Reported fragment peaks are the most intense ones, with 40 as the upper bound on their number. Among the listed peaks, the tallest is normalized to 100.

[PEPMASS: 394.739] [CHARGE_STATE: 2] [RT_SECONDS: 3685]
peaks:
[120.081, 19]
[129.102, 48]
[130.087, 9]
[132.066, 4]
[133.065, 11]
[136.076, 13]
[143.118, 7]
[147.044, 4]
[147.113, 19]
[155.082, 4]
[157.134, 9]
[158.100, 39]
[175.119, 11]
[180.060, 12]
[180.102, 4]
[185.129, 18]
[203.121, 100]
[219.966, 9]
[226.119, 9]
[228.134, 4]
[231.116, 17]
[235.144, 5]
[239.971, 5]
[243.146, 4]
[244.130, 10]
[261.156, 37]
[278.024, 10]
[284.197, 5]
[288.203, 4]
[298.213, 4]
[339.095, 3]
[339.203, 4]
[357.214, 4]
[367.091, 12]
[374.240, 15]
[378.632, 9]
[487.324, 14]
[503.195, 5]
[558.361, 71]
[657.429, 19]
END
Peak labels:
129.102  y1-H2O+
130.087  y1-NH3+
147.113  y1+
157.134  internal AL-CO
185.129  internal AL
203.121  a2+
228.134  internal LN
231.116  b2+
243.146  y2-H2O+
244.130  y2-NH3+
261.156  y2+
284.197  internal VAL
298.213  internal ALL
357.214  y3-NH3+
374.240  y3+
487.324  y4+
558.361  y5+
657.429  y6+
Peptide: MVALLNK - near certain
Modifications: none | Calculated mass: 787.4626 Da | Cleavages seen: 6 of 6 | Organism: Homo sapiens | Residues the ladder does not order: none

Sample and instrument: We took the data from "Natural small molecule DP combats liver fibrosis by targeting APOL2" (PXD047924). Sample source (organism): Homo sapiens. Sample conditions: strain: LX-2; material: hepatic stellate cell lysate (in vitro labeling); comparison: 20 µM DP-PT probe versus 20 µM DP-PT probe plus 100 µM DP. Enzymatic digestion was performed using trypsin. Measured on Q Exactive (HCD).